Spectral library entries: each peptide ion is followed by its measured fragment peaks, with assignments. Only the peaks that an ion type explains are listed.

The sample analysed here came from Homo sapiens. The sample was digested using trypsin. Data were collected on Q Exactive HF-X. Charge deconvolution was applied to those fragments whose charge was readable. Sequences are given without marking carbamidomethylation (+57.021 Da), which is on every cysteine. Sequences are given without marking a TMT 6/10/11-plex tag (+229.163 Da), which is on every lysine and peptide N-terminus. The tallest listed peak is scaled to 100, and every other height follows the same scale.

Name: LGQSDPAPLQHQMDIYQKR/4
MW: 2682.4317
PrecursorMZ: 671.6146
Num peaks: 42
101.071 7 Imm-Q
110.072 16 Imm-H
136.076 2 Imm-Y
141.103 7 internal-PA-CO
169.098 6 internal-PA
175.119 9 y1
183.150 17 internal-PL-CO
203.067 4 internal-SD
211.145 8 internal-PL
230.171 21 cleaved tag
266.126 9 internal-QH
315.260 4 a1
339.204 10 internal-PLQ
343.255 11 b1
400.277 10 b2
476.263 3 internal-PLQH
500.341 6 a3
512.194 3 internal-HQMD
528.336 24 b3
597.358 8 b4-H2O
604.321 3 internal-PLQHQ
615.368 9 b4
643.411 2 y3-NH3
712.385 6 b5-H2O
730.396 100 b5
806.475 3 y4-NH3
823.501 5 y4
827.449 11 b6
870.491 12 a7
898.486 23 b7
936.586 40 y5
1051.613 9 y6
1182.654 24 y7
1293.689 13 y8-NH3
1310.712 30 y8
1430.748 3 y9-NH3
1447.772 53 y9
1558.810 31 y10-NH3
1575.831 16 y10
1688.916 14 y11
1768.946 8 y12-NH3
1785.968 45 y12
Estimated probability: 99%